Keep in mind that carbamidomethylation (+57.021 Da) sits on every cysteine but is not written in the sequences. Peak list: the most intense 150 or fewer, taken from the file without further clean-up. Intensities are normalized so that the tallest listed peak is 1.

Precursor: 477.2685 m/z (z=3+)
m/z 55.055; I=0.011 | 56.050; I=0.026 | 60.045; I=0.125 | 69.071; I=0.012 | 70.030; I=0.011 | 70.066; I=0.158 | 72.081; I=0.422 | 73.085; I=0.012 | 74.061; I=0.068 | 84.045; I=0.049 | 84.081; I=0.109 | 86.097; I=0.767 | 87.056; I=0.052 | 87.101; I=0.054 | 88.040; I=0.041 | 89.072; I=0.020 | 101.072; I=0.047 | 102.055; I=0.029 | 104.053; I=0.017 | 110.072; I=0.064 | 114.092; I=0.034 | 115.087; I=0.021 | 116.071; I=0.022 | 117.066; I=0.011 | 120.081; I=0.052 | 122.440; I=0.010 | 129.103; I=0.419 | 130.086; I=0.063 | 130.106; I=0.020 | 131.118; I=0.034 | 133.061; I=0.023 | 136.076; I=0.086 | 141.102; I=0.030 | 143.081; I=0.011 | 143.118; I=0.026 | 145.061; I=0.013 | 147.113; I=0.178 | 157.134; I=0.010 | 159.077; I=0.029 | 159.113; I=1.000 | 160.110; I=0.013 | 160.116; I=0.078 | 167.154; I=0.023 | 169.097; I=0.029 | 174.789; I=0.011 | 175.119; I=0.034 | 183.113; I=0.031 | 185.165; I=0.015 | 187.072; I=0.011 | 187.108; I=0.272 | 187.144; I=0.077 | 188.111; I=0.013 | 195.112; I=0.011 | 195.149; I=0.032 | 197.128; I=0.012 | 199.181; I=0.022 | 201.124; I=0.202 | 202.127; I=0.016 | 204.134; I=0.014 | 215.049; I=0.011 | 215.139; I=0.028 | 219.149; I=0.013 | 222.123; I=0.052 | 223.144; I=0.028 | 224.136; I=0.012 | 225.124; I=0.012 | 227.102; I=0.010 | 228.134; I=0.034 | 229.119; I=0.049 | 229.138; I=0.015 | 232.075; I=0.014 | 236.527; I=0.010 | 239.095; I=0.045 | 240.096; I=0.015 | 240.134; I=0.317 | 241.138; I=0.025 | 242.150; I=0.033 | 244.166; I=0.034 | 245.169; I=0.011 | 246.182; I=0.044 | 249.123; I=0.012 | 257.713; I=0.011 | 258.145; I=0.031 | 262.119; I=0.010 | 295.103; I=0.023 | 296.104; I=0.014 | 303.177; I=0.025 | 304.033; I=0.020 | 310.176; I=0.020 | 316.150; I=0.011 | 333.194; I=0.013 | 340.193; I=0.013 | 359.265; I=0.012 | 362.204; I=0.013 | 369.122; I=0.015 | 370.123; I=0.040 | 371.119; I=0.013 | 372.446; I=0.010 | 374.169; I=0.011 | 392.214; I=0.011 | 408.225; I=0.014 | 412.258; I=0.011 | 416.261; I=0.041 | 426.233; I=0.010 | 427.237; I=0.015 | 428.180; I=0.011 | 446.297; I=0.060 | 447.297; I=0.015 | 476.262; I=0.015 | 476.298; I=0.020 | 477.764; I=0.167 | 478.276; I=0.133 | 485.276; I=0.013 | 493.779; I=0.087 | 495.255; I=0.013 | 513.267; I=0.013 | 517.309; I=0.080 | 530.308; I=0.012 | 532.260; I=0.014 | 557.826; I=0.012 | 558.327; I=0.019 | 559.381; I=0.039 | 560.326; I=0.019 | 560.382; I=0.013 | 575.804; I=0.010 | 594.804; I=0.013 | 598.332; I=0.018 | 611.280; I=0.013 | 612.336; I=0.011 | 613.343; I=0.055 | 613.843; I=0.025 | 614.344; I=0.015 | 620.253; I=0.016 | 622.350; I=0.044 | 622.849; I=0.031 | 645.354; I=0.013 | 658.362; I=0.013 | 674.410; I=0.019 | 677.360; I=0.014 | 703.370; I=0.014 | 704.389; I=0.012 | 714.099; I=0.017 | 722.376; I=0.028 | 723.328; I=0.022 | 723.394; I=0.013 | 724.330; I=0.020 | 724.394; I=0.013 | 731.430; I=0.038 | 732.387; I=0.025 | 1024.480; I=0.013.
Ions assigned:
- y1 +K, 147.11
- y1++, 74.06
- y2 +V, 246.18
- y3 +I, 359.27
- y4 +S, 446.30
- y5 +L, 559.38
- y6 +D, 674.41
- y7 +G, 731.43
- y10++ +PAS, 493.78
- y11++ +K, 557.83
- y12++ +E, 622.35
- b2 +SV, 187.11
- b3 +E, 316.15
- b6 +KPA, 612.34
- y1-H2O, 129.10
- y1-NH3, 130.09
- y4-NH3++, 215.14
- y12-H2O++, 613.34
- b2-H2O, 169.10
- b4-H2O, 426.23
- a1, 60.05
- a2, 159.11
- int(SG-CO), 117.07
- int(SG), 145.06
- int(AS), 159.08
- int(LS-H2O), 183.11
- int(LS), 201.12
- int(VE), 229.12
- int(EK-H2O), 240.13
- int(EK), 258.15
- int(PASGD), 428.18
- immonium P, 70.07
- immonium V, 72.08
- immonium E-H2O, 84.05
- immonium K-NH3, 84.08
- immonium L/I, 86.10
- immonium D, 88.04
- immonium E, 102.06
- immonium V isotope, 73.09
- immonium L/I isotope, 87.10
- y1-H2O isotope, 130.11
- a2 isotope, 160.12
- b2 isotope, 188.11
- int(LS) isotope, 202.13
- int(EK-H2O) isotope, 241.14
- y4 isotope, 447.30
- y5 isotope, 560.38
- y12-H2O++ isotope, 613.84
- y12-H2O++ 2nd isotope, 614.34
- y12++ isotope, 622.85
Possible peptides:
- SVEKPASGDLSIVK (secure)
Mods: none | Monoisotopic mass: 1428.7824 Da | Explained intensity: 68% | Bonds covered: 11 of 13 | Protein: Heat shock 70kDa protein 4 (CNAG_06208, J9W2T4) | Protein positions: 470-483 | Protein's organism: Cryptococcus neoformans | Observed mass: 1428.784 Da | Order not fixed by the main ion series: S1-V2, P5-A6

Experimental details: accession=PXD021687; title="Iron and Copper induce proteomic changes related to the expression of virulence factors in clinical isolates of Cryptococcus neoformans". In terms of species, the sample is from Cryptococcus neoformans VNI. Sample conditions: strain: clinical isolate 2807 (VNI); material: cytoplasmic protein extract of yeast cells; medium: minimal medium. enzyme=trypsin. Run on Q Exactive HF.